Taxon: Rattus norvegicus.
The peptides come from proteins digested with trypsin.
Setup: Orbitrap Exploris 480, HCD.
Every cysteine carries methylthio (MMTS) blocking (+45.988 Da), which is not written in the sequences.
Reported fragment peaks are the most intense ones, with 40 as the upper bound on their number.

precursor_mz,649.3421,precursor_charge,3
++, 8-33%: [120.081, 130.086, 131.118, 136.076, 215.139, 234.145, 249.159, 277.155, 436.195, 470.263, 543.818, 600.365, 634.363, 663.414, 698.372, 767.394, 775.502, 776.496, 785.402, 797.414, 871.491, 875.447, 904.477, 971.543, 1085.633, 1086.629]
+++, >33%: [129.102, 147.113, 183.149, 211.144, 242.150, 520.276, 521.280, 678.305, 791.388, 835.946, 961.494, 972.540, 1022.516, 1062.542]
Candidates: {"LQVELDSVTGLLNQSDSK": "99%"}
PTMs: none
Formula: C82H140N22O32
Calculated mass: 1945.0004 Da
Error: +2.1 ppm
Share of listed intensity explained: 45%
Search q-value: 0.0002
Protein: Myosin-9 (Myh9, Q62812)
Location: 1278-1295
Protein's organism: Rattus norvegicus
Neutral mass: 1945.004 Da
Annotated peaks:
129.10,y1-H2O
130.09,y1-NH3
147.11,y1
234.15,y2
242.15,b2
470.26,b4
678.31,y6
698.37,b6
767.39,b7-H2O
785.40,b7
791.39,y7
904.48,y8
961.49,y9
1062.54,y10